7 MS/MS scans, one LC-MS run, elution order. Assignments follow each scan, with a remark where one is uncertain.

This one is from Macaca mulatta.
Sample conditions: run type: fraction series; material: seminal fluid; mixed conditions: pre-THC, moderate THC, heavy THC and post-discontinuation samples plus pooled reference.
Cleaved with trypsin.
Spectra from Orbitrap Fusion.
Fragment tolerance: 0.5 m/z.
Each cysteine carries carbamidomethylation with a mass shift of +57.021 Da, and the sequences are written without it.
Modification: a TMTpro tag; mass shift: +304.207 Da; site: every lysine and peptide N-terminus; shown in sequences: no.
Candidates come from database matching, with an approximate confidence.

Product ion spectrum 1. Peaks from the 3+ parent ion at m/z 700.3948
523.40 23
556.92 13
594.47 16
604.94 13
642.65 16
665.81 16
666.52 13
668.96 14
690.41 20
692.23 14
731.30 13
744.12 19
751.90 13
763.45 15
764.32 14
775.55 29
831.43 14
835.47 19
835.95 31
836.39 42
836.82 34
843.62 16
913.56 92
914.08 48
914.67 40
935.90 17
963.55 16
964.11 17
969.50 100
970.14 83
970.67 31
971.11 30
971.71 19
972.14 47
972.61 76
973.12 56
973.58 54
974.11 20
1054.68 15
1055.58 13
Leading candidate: NKGHYQNVFEVR
Probability: 90%
Lower-ranked matches: none
Peaks accounted for: b4^2+ at 523.40, b5^2+ at 604.94, b11^3+ at 642.65, b6^2+ at 668.96, y6 at 763.45, b8^2+ at 775.55, b10^2+ at 913.56, y8 at 1054.68, y8 M+1 at 1055.58

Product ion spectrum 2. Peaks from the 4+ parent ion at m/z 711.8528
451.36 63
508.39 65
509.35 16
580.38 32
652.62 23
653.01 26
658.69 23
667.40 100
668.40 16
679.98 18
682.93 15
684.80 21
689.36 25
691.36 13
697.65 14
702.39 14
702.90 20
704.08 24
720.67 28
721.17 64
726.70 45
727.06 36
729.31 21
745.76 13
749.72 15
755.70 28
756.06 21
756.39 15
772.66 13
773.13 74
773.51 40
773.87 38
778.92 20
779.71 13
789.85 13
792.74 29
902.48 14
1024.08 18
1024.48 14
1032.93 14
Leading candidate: AFNAETFTFHADM(ox)CTLSEK
Probability: 90%
Lower-ranked matches: none
Peaks accounted for: y1 at 451.36, y2 at 580.38, y8^2+ at 652.62, y3 at 667.40, y3 M+1 at 668.40, b4-NH3 at 691.36, b10-H2O^2+ at 727.06, y10^2+ at 756.39, b13^2+ at 902.48, b15-H2O^2+ at 1024.08, b15^2+ at 1032.93

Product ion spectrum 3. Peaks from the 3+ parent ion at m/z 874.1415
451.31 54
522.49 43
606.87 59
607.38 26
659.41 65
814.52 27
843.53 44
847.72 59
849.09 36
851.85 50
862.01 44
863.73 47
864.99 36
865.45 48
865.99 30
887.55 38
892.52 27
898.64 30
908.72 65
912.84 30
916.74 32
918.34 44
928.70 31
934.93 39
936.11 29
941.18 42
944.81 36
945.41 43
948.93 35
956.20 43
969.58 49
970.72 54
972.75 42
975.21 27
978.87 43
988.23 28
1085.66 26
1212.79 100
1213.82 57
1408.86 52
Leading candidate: SSGGPGAGLCLFPLDEVHAK
Probability: 90%
Lower-ranked matches: none
Peaks accounted for: y1 or a2 at 451.31, y2 at 522.49, y3 at 659.41, y5 at 887.55, b17-H2O^2+ at 972.75, b19^2+ at 1085.66, y8 at 1212.79, y8 M+1 at 1213.82, b12 at 1408.86

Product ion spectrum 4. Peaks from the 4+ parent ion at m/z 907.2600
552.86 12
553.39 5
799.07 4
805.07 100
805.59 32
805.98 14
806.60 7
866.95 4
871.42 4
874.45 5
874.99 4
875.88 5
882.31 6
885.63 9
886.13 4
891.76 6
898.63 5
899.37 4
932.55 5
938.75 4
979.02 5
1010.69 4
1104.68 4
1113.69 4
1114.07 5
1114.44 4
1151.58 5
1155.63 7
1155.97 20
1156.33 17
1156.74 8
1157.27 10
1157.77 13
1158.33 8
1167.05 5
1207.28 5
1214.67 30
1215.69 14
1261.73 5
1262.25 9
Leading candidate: TATESFASDPILYRPVAVALDTKGPEIR
Probability: 60%
Lower-ranked matches: none
Peaks accounted for: y7^2+ at 552.86, y19^3+ at 805.07, y14^2+ at 885.63, y7 at 1104.68, b9 at 1214.67, b9 M+1 at 1215.69, b21^2+ at 1261.73

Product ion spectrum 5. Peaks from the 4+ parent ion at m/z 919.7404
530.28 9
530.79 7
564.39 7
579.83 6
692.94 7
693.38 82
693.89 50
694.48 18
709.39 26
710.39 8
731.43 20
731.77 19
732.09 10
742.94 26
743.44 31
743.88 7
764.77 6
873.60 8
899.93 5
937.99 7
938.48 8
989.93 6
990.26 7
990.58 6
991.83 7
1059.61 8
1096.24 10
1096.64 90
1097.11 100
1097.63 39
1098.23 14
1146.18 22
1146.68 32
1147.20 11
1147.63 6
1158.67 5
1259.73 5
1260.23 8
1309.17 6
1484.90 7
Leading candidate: EAGFPPGVVNIVPGYGPTAGAAISSHMDIDK
Probability: 60%
Lower-ranked matches: none
Peaks accounted for: b8^2+ at 530.28, b11^2+ or y18-H2O^3+ at 693.38, b4 at 709.39, b4 M+1 at 710.39, y19^3+ at 731.43, b12^2+ at 742.94, y23^3+ at 873.60, y16^2+ at 938.48, y27^3+ at 989.93, b8 at 1059.61, y19^2+ at 1096.64, y20^2+ at 1146.18, b9 at 1158.67, y22^2+ at 1259.73, y23^2+ at 1309.17, b12 at 1484.90

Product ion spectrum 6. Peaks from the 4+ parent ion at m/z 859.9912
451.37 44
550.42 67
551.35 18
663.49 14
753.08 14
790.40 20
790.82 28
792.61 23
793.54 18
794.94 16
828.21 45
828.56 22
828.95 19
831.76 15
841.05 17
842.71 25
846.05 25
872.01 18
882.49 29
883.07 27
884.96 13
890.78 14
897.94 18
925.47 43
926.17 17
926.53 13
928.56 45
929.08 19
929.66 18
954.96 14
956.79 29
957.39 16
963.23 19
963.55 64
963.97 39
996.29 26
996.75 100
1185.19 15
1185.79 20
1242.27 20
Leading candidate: EDYTGKDVLILGGGDGGILYEIVK
Probability: 90%
Lower-ranked matches: none
Peaks accounted for: y1 at 451.37, y2 at 550.42, y2 M+1 at 551.35, y3 at 663.49, y4 at 792.61, b10^2+ at 872.01, b11^2+ at 928.56, b12^2+ at 957.39, y22^3+ at 963.97, b18^2+ at 1185.19

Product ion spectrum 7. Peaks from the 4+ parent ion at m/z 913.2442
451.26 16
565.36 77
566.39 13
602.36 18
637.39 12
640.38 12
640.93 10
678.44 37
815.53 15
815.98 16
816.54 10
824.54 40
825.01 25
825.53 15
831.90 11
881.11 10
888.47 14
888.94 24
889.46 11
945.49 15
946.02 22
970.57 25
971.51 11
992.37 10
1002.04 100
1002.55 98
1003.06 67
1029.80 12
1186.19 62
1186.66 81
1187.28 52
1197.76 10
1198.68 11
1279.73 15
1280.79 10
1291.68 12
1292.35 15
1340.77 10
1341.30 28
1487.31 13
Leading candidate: HLEGMSDQAIM(ox)ELNLPTGIPIVYELNK
Probability: 85%
Lower-ranked matches: none
Peaks accounted for: y1 at 451.26, y2 at 565.36, y2 M+1 at 566.39, b9^2+ at 637.39, y8^2+ at 640.38, y3 at 678.44, y12^2+ at 824.54, b12^2+ at 831.90, y13^2+ at 881.11, b13^2+ at 888.47, b14^2+ at 945.49, y5 at 970.57, y5 M+1 at 971.51, b15^2+ at 1002.04, b19^2+ at 1186.19, y8 at 1279.73, y8 M+1 at 1280.79, b22^2+ at 1340.77